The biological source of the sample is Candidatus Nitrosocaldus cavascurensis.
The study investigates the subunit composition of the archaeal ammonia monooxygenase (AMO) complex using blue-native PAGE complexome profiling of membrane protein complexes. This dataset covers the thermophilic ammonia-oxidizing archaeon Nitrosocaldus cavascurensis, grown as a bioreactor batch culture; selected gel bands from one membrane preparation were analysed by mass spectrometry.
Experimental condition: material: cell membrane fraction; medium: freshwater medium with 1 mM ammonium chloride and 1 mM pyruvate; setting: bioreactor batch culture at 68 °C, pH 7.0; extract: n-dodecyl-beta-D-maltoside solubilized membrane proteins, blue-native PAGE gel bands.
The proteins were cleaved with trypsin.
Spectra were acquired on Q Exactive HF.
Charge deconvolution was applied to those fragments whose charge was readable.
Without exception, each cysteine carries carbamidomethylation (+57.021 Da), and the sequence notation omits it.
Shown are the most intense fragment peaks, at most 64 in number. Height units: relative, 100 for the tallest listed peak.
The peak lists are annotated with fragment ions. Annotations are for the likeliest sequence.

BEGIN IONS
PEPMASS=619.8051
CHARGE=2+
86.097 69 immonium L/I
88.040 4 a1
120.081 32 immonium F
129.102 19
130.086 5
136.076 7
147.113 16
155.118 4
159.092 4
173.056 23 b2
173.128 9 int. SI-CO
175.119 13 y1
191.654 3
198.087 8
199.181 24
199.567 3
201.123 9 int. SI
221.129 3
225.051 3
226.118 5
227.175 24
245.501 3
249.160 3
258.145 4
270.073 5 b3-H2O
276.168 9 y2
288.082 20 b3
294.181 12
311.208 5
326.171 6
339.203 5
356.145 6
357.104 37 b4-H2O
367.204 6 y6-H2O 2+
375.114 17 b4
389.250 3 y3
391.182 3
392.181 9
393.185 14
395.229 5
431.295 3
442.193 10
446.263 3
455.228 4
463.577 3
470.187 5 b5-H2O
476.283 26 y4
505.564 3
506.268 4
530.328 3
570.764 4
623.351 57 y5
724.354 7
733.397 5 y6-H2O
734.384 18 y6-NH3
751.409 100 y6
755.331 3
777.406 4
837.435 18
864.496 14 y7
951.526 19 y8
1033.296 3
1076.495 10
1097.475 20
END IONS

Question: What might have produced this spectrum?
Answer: DGDSIQFSLTR (99%)

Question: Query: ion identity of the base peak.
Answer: The signal at m/z 751.409 is annotated y6: the last 6 residues (QFSLTR), charge 1+.